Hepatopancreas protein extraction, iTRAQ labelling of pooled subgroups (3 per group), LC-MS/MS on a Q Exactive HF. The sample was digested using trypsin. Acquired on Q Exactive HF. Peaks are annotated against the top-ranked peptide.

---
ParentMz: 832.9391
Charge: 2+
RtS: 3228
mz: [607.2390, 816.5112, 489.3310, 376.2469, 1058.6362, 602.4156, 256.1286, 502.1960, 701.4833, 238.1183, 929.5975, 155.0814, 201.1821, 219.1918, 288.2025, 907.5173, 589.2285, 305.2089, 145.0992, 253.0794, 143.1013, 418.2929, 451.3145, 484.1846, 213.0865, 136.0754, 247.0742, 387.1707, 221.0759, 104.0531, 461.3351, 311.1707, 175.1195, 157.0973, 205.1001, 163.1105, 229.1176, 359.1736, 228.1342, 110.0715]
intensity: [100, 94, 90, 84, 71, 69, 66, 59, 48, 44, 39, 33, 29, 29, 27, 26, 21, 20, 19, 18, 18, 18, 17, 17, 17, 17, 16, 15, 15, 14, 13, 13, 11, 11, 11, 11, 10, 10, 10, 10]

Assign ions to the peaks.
[(221.0759, "y2"), (607.2390, "y6"), (376.2469, "b1"), (489.3310, "b2"), (602.4156, "b3"), (701.4833, "b4"), (816.5112, "b5"), (929.5975, "b6"), (1058.6362, "b7"), (589.2285, "y6-H2O"), (461.3351, "a2"), (155.0814, "int PG"), (229.1176, "int DL"), (238.1183, "int PGT-H2O"), (247.0742, "int MD"), (256.1286, "int PGT"), (387.1707, "int PGTM"), (502.1960, "int PGTMD"), (104.0531, "immonium M"), (305.2089, "intact tag")]

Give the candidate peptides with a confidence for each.
[iTRAQ8plex]-AILVDLEPGTMDS (0.99)

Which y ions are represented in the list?
y2 and y6.

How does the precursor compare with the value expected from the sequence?
The calculated m/z is 832.9395, so the error is -0.5 ppm.